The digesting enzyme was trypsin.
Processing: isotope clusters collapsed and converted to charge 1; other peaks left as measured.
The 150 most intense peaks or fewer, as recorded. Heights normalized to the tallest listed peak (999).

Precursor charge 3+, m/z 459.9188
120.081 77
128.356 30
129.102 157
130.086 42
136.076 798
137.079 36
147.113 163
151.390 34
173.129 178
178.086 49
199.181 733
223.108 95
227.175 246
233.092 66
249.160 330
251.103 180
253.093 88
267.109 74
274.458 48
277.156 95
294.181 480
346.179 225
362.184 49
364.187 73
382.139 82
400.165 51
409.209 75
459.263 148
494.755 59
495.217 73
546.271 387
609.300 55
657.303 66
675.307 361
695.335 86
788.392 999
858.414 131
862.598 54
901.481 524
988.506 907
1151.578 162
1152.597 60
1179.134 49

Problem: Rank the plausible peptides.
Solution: ILYSILEHN[Deamidated]FK
Confidence: 99%
Next best: none close

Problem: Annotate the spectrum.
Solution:
147.113  y1+
294.181  y2+
409.209  y3+
546.271  y4+
675.307  y5+
788.392  y6+
901.481  y7+
988.506  y8+
494.755  y8++
1151.578  y9+
227.175  b2+
129.102  y1-H2O+
130.086  y1-NH3+
277.156  y2-NH3+
657.303  y5-H2O+
199.181  a2+
223.108  internal-YS-CO
233.092  internal-YS-H2O
251.103  internal-YS
253.093  internal-HN[Deamidated]
267.109  internal-EH
346.179  internal-LYS-H2O
364.187  internal-LYS
382.139  internal-EHN[Deamidated]
495.217  internal-LEHN[Deamidated]
120.081  imm. F
136.076  imm. Y
137.079  imm. Y isotope

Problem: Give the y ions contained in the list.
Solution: y1, y2, y3, y4, y5, y6, y7, y8 and y9.